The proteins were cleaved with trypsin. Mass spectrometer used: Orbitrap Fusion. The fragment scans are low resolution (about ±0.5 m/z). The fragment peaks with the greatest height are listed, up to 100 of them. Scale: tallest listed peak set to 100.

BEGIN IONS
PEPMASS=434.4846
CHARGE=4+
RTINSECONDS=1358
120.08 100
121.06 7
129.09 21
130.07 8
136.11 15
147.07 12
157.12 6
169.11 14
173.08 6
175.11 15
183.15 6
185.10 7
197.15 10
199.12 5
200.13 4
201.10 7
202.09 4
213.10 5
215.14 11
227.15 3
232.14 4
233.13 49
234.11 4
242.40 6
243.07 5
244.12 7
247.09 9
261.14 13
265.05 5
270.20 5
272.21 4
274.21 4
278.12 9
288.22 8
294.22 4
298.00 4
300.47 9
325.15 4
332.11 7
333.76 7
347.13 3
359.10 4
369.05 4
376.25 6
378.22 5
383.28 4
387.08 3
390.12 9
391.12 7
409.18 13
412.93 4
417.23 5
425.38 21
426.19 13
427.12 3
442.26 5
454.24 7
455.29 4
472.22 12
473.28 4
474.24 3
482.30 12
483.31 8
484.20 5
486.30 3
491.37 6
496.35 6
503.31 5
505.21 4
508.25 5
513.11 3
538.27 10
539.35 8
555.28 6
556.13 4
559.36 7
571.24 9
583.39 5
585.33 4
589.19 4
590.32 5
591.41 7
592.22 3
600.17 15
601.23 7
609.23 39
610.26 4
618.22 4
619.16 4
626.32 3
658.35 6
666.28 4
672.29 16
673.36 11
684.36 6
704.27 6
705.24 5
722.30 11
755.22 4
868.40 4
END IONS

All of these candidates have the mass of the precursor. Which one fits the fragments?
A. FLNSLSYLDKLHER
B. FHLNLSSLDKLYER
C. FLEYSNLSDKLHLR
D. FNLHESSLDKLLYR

Answer: C

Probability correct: 99%
Fragment matches:
m/z 120.08: imm. F
m/z 233.13: a2
m/z 425.38: y3 or b7-H2O++
m/z 136.11: imm. Y
m/z 175.11: y1
m/z 261.14: b2
m/z 482.30: y8-H2O++
m/z 538.27: y4
m/z 390.12: b3
m/z 288.22: y2
m/z 868.40: y7